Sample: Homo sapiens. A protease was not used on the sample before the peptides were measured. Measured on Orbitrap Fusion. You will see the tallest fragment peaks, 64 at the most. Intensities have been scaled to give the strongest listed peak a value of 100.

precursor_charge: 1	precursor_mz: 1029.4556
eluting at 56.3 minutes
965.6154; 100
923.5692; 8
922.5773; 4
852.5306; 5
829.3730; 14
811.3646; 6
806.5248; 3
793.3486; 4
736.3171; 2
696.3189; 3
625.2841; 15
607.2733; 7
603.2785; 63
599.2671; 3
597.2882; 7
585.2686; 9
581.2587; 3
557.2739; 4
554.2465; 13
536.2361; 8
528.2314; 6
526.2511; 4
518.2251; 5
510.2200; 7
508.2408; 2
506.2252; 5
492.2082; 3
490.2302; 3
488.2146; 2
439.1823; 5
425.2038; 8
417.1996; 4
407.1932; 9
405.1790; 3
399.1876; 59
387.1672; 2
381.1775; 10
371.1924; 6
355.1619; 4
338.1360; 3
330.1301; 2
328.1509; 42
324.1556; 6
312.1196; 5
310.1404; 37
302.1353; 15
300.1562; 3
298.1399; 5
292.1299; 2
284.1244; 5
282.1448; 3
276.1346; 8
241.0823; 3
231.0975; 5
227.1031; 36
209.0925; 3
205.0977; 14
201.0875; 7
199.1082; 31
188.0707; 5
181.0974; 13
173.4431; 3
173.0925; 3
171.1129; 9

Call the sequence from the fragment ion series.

Charge 1+ and m/z 1029.4556 put the neutral mass of the precursor at 1028.448 Da.

y series, read from the C-terminus, beginning at water plus a proton (19.018):
y1 205.0977: +186.0799 = W
y2 276.1346: +71.0369 = A
y3 405.1790: +129.0444 = E
y4 506.2252: +101.0462 = T
y5 603.2785: +97.0533 = P
y7 829.3730: +226.0945 = perhaps E + P (order unknown)
Intact peptide (MH+) less the final y ion: 200.08 = perhaps A + E (order unknown)

b ions, from the N-terminus, starting at a proton (1.007):
b2 201.0875: +200.0802 = perhaps A + E, or C + P (order unknown)
b3 298.1399: +97.0524 = P
b ion 625.2841: +327.1442 = a gap, left open
From: last b ion; to: whole peptide (MH+ - H2O); difference: 386.16 = a gap, left open

The complement of y 603.2785 lies 129.04 from b 298.1399: E

That gives <200.0802>PEPTEAW; these steps do not settle the rest.

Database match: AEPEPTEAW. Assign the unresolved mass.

The gap of 200.0802 is AE, calculated 200.080.
Its calculated mass is 1028.445 Da, and the precursor gives 1028.448.

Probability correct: 99%
Matched peaks:
* 173.0925 = a2
* 201.0875 = b2
* 205.0977 = y1
* 276.1346 = y2
* 284.1244 = int. TEA-H2O
* 298.1399 = b3
* 302.1353 = int. TEA
* 310.1404 = int. EPT-H2O
* 324.1556 = int. PEP
* 328.1509 = int. EPT
* 387.1672 = y3-H2O
* 399.1876 = int. PTEA
* 405.1790 = y3
* 425.2038 = int. PEPT
* 488.2146 = y4-H2O
* 506.2252 = y4
* 554.2465 = int. PEPTE
* 585.2686 = y5-H2O
* 597.2882 = a6
* 603.2785 = y5
* 607.2733 = b6-H2O
* 625.2841 = b6
* 736.3171 = b7-H2O
* 811.3646 = y7-H2O
* 829.3730 = y7